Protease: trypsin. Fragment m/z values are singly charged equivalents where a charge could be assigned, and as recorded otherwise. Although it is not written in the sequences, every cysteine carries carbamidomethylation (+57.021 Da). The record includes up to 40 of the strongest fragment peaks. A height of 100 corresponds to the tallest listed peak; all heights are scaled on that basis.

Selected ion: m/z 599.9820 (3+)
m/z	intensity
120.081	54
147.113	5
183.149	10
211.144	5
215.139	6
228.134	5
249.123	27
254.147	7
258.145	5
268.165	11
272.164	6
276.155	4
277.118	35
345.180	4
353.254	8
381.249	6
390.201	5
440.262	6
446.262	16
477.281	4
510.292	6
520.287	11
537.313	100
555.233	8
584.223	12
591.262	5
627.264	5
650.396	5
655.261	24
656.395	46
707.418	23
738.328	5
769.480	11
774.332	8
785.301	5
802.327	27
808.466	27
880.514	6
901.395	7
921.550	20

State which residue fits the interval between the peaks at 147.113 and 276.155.
The spacing of 129.042 matches glutamate (E), whose residue mass is 129.043.

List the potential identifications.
{"M(+15.99)NHNAAFVQLPIGLEK": "near certain"}

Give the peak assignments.
120.081 -> Imm-F | 147.113 -> y1 | 258.145 -> y2-H2O | 268.165 -> internal PIG | 276.155 -> y2 | 381.249 -> internal LPIG | 440.262 -> y8-H2O 2+ | 446.262 -> y4 | 510.292 -> internal PIGLE | 584.223 -> b5 | 591.262 -> b6-CH4SO | 627.264 -> a6 | 655.261 -> b6 | 656.395 -> y6 | 738.328 -> b7-CH4SO | 769.480 -> y7 | 774.332 -> a7 | 785.301 -> b7-NH3 | 802.327 -> b7 | 880.514 -> y8-NH3 | 901.395 -> b8